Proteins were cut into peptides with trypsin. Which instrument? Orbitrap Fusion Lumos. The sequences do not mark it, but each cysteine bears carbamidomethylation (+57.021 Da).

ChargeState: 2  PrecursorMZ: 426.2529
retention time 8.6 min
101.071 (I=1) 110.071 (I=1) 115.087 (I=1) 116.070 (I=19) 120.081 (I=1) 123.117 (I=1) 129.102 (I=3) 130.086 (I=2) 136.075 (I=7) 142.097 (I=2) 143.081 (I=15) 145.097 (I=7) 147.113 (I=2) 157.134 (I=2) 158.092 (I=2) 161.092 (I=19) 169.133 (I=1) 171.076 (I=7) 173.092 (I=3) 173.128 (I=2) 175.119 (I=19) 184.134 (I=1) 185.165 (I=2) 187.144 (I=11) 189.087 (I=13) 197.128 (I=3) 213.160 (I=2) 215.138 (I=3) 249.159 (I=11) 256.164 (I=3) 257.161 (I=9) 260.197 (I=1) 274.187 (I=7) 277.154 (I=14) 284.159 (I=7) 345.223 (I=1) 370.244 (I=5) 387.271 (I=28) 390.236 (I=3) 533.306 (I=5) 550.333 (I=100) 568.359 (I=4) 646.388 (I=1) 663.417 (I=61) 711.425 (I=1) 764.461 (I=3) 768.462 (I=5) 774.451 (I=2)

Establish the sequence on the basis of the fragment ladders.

The precursor, m/z 426.2529 with charge state 2+, has neutral mass 850.491 Da.

y ladder as read from the C-terminus, with water plus a proton (19.018) as the base:
y1 175.119: +156.101 = R
y2 274.187: +99.068 = V
y3 387.271: +113.084 = L/I
y4 550.333: +163.062 = Y
y5 663.417: +113.084 = L/I
y6 764.461: +101.044 = T
Last y -> MH+ (whole peptide): 87.04 = S

It matches STIYLVR, which is 850.491 Da by calculation. These steps cannot tell L from I.

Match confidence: 99%
Peak annotations: 175.119 is y1 +R, 274.187 is y2 +V, 387.271 is y3 +L, 550.333 is y4 +Y, 663.417 is y5 +I, 764.461 is y6 +T, 189.087 is b2 +ST, 158.092 is y1-NH3, 257.161 is y2-NH3, 370.244 is y3-NH3, 533.306 is y4-NH3, 646.388 is y5-NH3, 171.076 is b2-H2O, 284.159 is b3-H2O, 161.092 is a2, 185.165 is internal LV-CO, 187.144 is internal TI-CO, 197.128 is internal TI-H2O, 213.160 is internal LV, 215.138 is internal TI, 249.159 is internal IY-CO, 277.154 is internal IY, 390.236 is internal IYL, 136.075 is Y immonium